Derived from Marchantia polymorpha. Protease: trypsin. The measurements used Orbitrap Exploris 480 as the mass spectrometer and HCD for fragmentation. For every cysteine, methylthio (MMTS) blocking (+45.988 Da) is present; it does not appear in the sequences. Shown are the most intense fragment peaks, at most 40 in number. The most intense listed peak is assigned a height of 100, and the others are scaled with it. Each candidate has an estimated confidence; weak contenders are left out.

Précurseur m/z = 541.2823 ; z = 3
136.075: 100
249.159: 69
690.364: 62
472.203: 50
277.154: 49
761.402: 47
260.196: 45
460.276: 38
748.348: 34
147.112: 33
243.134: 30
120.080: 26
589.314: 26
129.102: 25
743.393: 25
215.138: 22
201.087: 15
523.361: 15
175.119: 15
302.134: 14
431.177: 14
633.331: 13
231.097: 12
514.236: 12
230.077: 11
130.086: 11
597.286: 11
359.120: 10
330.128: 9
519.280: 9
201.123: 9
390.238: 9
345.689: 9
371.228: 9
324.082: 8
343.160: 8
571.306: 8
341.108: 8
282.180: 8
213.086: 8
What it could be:
1. YILENDLATEAELK (confidence 0.99)
PTMs: none
Monoisotopic mass: 1620.8247 Da
Share of listed intensity explained: 88%
Backbone bonds with an ion: 10 of 13
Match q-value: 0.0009
Protein: Pyruvate dehydrogenase E1 component subunit alpha (AXG93_1052s1020, A0A176VU04)
Protein positions: 361-374
Species: Marchantia polymorpha
Order taken from the database: Y1-I2, N5-D6, A11-E12
Identified fragments:
136.075: 100 = immonium Y
249.159: 69 = a2+
690.364: 62 = y6+
472.203: 50 = internal-LEND
277.154: 49 = b2+
761.402: 47 = y7+
260.196: 45 = y2+
460.276: 38 = y4+
748.348: 34 = b6+
147.112: 33 = y1+
243.134: 30 = internal-LE
120.080: 26 = ?
589.314: 26 = y5+
129.102: 25 = y1-H2O+
743.393: 25 = y7-H2O+
215.138: 22 = internal-LE-CO
201.087: 15 = internal-EA
523.361: 15 = ?
175.119: 15 = ?
302.134: 14 = internal-ATE
431.177: 14 = internal-TEAE
633.331: 13 = ?
231.097: 12 = internal-TE
514.236: 12 = ?
230.077: 11 = internal-ND
130.086: 11 = y1-NH3+
597.286: 11 = ?
359.120: 10 = internal-END
330.128: 9 = internal-EAE
519.280: 9 = b4+
201.123: 9 = ?
390.238: 9 = b3+
345.689: 9 = y6++
371.228: 9 = y3-H2O+
324.082: 8 = ?
343.160: 8 = internal-NDL
571.306: 8 = y5-H2O+
341.108: 8 = internal-END-H2O
282.180: 8 = ?
213.086: 8 = internal-TE-H2O